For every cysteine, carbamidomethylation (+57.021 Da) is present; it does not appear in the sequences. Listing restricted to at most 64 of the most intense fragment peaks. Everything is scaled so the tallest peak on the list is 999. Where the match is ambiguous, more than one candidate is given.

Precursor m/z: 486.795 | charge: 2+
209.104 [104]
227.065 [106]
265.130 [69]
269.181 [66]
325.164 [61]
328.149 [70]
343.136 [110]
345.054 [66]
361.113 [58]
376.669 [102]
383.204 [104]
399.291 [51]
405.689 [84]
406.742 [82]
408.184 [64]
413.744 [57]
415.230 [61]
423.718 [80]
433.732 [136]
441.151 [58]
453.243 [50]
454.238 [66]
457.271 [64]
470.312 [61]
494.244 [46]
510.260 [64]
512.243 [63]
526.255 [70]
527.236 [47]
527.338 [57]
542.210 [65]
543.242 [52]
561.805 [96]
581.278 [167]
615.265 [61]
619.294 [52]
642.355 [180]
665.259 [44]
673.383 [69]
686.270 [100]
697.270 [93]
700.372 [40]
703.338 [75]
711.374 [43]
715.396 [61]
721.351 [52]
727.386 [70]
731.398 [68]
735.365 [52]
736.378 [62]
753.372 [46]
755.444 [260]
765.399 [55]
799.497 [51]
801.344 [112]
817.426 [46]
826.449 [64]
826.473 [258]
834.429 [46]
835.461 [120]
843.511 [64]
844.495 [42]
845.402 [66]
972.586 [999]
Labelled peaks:
413.744 b(7)++
527.338 b(4)+
642.355 b(5)+
731.398 y(6)+
755.444 b(6)+
826.473 b(7)+
972.586 precursor+
Proposed sequence: IKREDLAK 0.90
Chemical formula: C42H77N13O13
Monoisotopic mass: 971.5764 Da
Bonds covered: 5 of 7
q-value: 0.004
Protein match: Peptidase, M16 family (CCNA_03699, A0A0H3CC94)
Location: 673-680
Taxon: Caulobacter vibrioides
Measured neutral mass: 971.575 Da
Residues the ladder does not order: I1-K2, R3-E4

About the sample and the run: Source species: Caulobacter vibrioides NA1000. Protease used: trypsin. These spectra were measured on timsTOF Pro.